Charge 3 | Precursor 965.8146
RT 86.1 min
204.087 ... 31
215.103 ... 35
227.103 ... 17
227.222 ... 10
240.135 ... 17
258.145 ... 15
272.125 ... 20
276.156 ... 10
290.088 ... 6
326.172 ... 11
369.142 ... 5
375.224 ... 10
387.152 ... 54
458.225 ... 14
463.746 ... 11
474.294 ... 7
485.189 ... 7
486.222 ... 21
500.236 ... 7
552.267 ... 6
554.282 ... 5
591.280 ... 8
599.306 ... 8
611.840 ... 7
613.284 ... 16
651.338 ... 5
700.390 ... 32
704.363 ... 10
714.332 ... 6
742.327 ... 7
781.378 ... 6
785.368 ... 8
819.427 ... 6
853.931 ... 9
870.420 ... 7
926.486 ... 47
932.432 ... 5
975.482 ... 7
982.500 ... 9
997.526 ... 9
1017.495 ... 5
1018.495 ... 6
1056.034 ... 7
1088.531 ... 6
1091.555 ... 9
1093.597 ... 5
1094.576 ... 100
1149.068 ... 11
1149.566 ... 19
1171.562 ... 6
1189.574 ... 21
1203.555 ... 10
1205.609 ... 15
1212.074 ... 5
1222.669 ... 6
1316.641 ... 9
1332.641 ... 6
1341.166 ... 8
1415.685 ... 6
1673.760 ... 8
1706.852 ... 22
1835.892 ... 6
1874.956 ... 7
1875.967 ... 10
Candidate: DVGDVLDAFKEPEEEKPAPEPEVVQ(deam)K
Posterior probability: 0.99
Modifications: deamidation on Q25 | Calculated mass: 2894.4073 Da | Matched intensity: 78% | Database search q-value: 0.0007 | Protein match: Eukaryotic translation initiation factor 4 gamma 1a isoform X1 (eif4g1a, A0A8M3B020) | Neutral mass: 2894.422 Da | Stretches of unproven order: D1-V2, P12-E13, P19-E20, P21-E22, Q25-K26
Peaks accounted for: y10 (1094.576), b4 (387.152), y8 (926.486), b2 (215.103), y6 (700.390), y15 (1706.852), b11 (1189.574), b5 (486.222), b3 (272.125), y20++ isotope (1149.566), internal EP (227.103), internal PEEEK (613.284), y21++ (1205.609), y2-H2O (258.145), a5 (458.225), internal PEV (326.172), y20++ (1149.068), y8++ (463.746), y2 (276.156), y3 (375.224), y15++ (853.931), y19++ (1091.555), y9 (997.526), y17++ (982.500), b15 (1673.760), b8 (785.368), y24++ (1341.166), b6 (599.306), y18++ (1056.034), internal EPEE (485.189), y4 (474.294), y11++ (611.840), internal PEPEV (552.267), y11 (1222.669), b13 (1415.685), b7 (714.332), b11-H2O (1171.562), y16 (1835.892), internal PEPEVV (651.338), b4-H2O (369.142), internal PEVVQ(deam) (554.282), b9 (932.432)

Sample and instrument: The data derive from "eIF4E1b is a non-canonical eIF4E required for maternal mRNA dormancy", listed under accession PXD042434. The sample was prepared from Danio rerio. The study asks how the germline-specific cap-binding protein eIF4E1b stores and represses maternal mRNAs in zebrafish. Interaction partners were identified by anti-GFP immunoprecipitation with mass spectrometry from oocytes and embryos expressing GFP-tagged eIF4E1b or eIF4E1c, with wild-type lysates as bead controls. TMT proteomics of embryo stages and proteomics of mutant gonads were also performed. Peptides were produced with trypsin as the protease. Fragmentation | HCD.